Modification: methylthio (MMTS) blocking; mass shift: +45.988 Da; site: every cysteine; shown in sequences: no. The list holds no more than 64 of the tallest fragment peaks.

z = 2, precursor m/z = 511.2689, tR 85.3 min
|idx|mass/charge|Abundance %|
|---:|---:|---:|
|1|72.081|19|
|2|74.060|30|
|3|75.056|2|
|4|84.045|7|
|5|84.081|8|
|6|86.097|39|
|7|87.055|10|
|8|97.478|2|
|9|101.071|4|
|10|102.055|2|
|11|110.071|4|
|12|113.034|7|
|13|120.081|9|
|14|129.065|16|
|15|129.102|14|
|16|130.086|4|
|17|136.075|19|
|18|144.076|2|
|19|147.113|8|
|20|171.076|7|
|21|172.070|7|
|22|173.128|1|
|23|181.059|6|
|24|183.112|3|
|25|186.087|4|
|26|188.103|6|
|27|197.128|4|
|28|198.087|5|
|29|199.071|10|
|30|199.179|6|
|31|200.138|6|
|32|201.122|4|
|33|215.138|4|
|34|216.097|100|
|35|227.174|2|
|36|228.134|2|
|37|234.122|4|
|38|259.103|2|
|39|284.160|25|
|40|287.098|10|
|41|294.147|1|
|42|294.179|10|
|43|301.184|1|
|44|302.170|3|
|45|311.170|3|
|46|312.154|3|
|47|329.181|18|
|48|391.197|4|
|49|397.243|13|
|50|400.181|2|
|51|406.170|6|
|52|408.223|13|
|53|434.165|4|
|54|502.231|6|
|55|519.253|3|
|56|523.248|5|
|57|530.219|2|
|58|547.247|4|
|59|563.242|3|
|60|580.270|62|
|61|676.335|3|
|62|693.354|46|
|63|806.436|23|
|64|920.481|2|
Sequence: TNLLGDNFK (prob. 99%)
Error: -0.7 ppm; Intensity explained: 70%; Backbone bonds with an ion: 8 of 8; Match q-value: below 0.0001; From protein: Uncharacterized membrane protein TOS7 (TOS7, Q08157); Protein's organism: Saccharomyces cerevisiae
Marked peaks:
- 74.060: a1
- 84.081: imm. K-17
- 86.097: imm. L/I
- 87.055: imm. N
- 120.081: imm. F
- 129.102: y1-18
- 130.086: y1-17
- 147.113: y1
- 188.103: a2
- 198.087: b2-18
- 199.071: b2-17
- 199.179: internal LL-28
- 200.138: internal NL-28
- 216.097: b2
- 227.174: internal LL
- 228.134: internal NL
- 287.098: internal GDN
- 294.179: y2
- 301.184: a3
- 311.170: b3-18
- 312.154: b3-17
- 329.181: b3
- 391.197: y3-17
- 400.181: internal LGDN
- 408.223: y3
- 434.165: internal GDNF
- 523.248: y4
- 563.242: y5-17
- 580.270: y5
- 693.354: y6
- 806.436: y7
- 920.481: y8

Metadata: Species of origin: Saccharomyces cerevisiae. The sample was digested using trypsin. For these measurements the instrument was Q Exactive.